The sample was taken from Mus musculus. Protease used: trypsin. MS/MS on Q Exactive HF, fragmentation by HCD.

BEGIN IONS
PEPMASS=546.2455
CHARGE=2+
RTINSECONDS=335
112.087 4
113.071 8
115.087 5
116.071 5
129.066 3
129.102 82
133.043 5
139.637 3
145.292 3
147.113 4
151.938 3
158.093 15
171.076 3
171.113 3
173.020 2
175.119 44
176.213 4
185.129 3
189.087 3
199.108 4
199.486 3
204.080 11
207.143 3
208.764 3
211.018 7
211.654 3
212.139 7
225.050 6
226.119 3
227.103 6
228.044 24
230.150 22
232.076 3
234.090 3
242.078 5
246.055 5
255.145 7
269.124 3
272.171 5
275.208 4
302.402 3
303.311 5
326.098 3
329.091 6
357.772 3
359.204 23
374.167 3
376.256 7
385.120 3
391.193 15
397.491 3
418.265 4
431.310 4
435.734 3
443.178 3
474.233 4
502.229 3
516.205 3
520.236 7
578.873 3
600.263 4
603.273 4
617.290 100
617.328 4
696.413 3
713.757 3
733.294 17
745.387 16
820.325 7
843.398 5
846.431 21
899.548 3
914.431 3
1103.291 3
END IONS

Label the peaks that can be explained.
y1+ (175.12), y2+ (272.17), y3+ (359.20), y4+ (474.23), y5+ (603.27), b2+ (232.08), b6+ (733.29), b7+ (820.33), y1-NH3+ (158.09), y2-NH3+ (255.15), y7-NH3+ (843.40), y8-NH3+ (914.43), a1+ (133.04), a2+ (204.08), int TRED (502.23), Imm-R-NH3 (112.09)

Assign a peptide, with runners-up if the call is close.
C[Carbamidomethyl]ATREDSPR, probability 0.90

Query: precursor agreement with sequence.
The calculated m/z is 546.2486, so the error is -5.6 ppm.